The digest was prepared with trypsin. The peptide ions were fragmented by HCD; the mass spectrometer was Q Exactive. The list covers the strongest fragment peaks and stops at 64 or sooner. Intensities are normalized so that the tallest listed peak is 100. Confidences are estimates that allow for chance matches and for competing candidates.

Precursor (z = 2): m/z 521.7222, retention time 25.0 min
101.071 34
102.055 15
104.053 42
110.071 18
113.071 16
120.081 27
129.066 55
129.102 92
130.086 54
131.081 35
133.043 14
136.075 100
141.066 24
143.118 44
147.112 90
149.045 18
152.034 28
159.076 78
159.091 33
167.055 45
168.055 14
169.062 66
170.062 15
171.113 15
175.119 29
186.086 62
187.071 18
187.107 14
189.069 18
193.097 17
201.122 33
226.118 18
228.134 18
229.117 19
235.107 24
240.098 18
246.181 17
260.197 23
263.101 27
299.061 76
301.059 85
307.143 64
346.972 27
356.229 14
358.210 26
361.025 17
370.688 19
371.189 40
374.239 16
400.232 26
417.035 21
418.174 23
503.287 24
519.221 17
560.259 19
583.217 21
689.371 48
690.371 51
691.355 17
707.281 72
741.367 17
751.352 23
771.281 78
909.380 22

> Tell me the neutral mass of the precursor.
Applying (m/z − 1.00728) × 2 yields 1041.430 Da.

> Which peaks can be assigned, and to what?
y1 147.112; y2 307.143; y4 583.217; y6 771.281; b2 159.076; y1-H2O 129.102; y1-NH3 130.086; y3-H2O 418.174; y4-CH4SO 519.221; y6-CH4SO 707.281; b2-H2O 141.066; a2 131.081; internal GLG 228.134; imm E 102.055; imm M 104.053; imm C(cam) 133.043

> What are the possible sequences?
TGLGMM[Oxidation]EC[Carbamidomethyl]K
Confidence in the match: 95%
Close rivals: TGLGM[Oxidation]MEC[Carbamidomethyl]K, 5%
These differ only in where the modification sits.

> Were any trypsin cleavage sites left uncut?
No missed cleavages.

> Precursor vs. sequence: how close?
Using the theoretical m/z of 521.7219, one obtains an error of +0.5 ppm.

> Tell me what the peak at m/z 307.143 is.
Peak m/z 307.143 -> y2: the last 2 residues (CK), charge 1+.